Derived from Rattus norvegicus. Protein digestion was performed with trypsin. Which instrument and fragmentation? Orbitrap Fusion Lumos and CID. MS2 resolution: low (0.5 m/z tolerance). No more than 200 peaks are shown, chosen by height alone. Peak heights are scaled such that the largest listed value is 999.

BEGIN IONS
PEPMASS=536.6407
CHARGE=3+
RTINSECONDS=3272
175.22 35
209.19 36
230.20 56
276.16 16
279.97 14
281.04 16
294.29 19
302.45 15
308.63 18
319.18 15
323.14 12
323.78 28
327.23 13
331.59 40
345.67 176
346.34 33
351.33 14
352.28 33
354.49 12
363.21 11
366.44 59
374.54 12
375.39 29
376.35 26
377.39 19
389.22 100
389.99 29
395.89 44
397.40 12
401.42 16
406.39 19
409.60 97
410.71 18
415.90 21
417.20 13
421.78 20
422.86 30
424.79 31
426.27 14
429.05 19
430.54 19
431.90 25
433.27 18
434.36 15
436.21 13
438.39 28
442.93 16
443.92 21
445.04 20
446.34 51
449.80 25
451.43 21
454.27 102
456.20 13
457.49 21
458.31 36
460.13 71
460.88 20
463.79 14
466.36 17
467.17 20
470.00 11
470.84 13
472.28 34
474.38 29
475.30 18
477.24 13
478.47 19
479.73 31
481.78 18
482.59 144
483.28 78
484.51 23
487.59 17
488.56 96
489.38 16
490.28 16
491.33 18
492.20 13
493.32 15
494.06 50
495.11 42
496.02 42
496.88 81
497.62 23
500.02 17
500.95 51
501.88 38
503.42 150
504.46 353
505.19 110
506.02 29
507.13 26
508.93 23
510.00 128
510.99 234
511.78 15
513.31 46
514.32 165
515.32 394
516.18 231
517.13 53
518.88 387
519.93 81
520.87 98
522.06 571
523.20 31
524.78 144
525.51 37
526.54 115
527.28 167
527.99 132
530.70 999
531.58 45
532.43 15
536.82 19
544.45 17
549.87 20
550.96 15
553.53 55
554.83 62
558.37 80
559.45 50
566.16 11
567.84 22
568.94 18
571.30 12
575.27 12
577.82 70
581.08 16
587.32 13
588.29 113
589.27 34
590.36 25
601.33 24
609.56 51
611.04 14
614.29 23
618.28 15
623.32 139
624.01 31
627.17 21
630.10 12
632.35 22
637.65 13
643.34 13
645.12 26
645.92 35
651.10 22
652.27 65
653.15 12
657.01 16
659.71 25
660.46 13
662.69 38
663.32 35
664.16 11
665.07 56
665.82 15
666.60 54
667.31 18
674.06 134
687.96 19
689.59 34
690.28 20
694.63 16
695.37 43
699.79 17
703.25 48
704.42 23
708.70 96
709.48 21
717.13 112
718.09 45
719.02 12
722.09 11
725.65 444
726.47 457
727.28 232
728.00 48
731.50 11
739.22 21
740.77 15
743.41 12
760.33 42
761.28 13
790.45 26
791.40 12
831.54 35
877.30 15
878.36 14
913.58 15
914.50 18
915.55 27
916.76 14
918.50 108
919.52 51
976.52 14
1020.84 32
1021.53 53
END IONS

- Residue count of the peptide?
  The peptide is 11 residues long.

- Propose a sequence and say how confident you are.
  1) (tmt)-K(tmt)GSSTTPQTSR (prob. 0.99)

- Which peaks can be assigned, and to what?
  y1 (175.22), y6++ (345.67), y9++ (482.59), b6++ (510.99), precursor-H2O+++ (530.70), y5 (588.29), y5 isotope (589.27), b8++ (623.32), b9++ (674.06), y7 (790.45), y7 isotope (791.40), y10 (1021.53)